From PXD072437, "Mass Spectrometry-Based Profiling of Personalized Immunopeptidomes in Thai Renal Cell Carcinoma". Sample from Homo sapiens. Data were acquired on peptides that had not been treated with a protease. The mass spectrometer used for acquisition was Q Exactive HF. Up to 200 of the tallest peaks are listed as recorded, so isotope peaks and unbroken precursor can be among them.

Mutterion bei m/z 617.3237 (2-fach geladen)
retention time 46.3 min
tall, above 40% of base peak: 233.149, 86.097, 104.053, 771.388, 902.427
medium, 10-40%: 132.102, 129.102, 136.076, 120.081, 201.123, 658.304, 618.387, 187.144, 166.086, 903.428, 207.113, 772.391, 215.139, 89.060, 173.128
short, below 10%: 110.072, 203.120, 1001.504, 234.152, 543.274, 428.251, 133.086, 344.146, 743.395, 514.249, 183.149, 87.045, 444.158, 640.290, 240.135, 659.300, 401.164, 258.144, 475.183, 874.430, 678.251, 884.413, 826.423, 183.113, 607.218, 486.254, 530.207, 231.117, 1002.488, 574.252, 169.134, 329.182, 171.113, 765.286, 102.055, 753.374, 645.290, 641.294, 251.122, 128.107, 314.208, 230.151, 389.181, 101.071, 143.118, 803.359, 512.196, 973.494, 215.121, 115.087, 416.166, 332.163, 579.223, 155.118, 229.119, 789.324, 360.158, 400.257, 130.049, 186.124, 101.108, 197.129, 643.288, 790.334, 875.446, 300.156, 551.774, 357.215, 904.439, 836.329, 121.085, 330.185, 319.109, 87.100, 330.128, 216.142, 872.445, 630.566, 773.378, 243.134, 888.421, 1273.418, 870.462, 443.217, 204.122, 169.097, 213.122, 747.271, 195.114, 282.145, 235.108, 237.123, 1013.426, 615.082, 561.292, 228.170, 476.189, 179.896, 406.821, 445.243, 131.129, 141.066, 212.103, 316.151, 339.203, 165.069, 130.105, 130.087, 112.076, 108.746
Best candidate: KEAVDDIMVTL (prob. 99%)
Monoisotopic mass: 1232.6322 Da
Organism: Homo sapiens
Observed mass: 1232.633 Da
Residues whose order the peaks leave open: K1-E2
Ions assigned: 132.10 = y1+, 233.15 = y2+, 258.14 = b2+, 329.18 = b3+, 428.25 = b4+, 543.27 = b5+, 658.30 = b6+, 771.39 = b7+, 902.43 = b8+, 1001.50 = b9+, 551.77 = b10++, 215.14 = y2-H2O+, 314.21 = y3-H2O+, 445.24 = y4-H2O+, 240.14 = b2-H2O+, 640.29 = b6-H2O+, 753.37 = b7-H2O+, 884.41 = b8-H2O+, 101.11 = a1+, 230.15 = a2+, 400.26 = a4+, 743.40 = a7+, 874.43 = a8+, 143.12 = internal-AV-CO, 171.11 = internal-AV, 173.13 = internal-VT-CO, 183.11 = internal-VT-H2O, 201.12 = internal-VT, 203.12 = internal-MV-CO, 229.12 = internal-DI, 231.12 = internal-MV, 282.15 = internal-EAV-H2O, 300.16 = internal-EAV, 330.13 = internal-VDD, 332.16 = internal-MVT, 344.15 = internal-DDI, 360.16 = internal-DIM, 401.16 = internal-AVDD, 443.22 = internal-VDDI, 475.18 = internal-DDIM, 86.10 = immonium L/I, 102.06 = immonium E, 104.05 = immonium M, 87.10 = immonium L/I iso1, 204.12 = internal-MV-CO iso1, 216.14 = y2-H2O+ iso1, 234.15 = y2+ iso1, 476.19 = internal-DDIM iso1, 641.29 = b6-H2O+ iso1, 772.39 = b7+ iso1, 903.43 = b8+ iso1, 904.44 = b8+ iso2